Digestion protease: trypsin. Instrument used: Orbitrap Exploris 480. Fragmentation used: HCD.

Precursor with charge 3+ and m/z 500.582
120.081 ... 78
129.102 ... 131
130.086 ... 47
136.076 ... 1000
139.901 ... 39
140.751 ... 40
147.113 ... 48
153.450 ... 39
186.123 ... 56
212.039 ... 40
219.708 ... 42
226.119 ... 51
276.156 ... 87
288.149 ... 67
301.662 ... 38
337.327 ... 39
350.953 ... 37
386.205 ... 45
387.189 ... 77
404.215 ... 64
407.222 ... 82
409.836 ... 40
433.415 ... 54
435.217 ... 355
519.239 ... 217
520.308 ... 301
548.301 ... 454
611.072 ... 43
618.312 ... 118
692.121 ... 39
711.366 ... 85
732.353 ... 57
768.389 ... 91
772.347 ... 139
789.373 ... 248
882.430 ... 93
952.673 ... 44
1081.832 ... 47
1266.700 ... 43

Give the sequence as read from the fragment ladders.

The 3+ precursor ion, m/z 500.582, has neutral mass 1498.724 Da.

y series read C-terminus first; origin at water plus a proton (19.018):
y1 147.113: +128.095 = K
y2 276.156: +129.043 = E
y3 404.215: +128.059 = Q
y4 519.239: +115.024 = D
y5 618.312: +99.073 = V
y6 732.353: +114.041 = N
y7 789.373: +57.020 = G
From: last y ion; to: whole peptide (MH+); difference: 710.36 = a stretch of undetermined residues

b ladder as read from the N-terminus, with a proton (1.007) as the base:
b2 288.149: +287.142 = possibly M + R, or T + W
b3 435.217: +147.068 = F
b4 548.301: +113.084 = L/I
b5 711.366: +163.065 = Y
b6 768.389: +57.023 = G
b7 882.430: +114.041 = N

Together the steps give [gap 287.142]FLYGNVDQEK, with each open stretch written as its mass. Any L could be I.

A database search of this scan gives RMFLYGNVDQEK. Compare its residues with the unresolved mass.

The gap of 287.142 is RM, calculated 287.142.
Calculated mass 1498.724 Da; observed 1498.724 Da.

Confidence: secure
Peaks accounted for: y1 147.113; y2 276.156; y3 404.215; y4 519.239; y5 618.312; y6 732.353; y7 789.373; b2 288.149; b3 435.217; b4 548.301; b5 711.366; b6 768.389; b7 882.430; y1-H2O 129.102; y1-NH3 130.086; y3-H2O 386.205; y3-NH3 387.189; y7-NH3 772.347; a3 407.222; a4 520.308; imm F 120.081; imm Y 136.076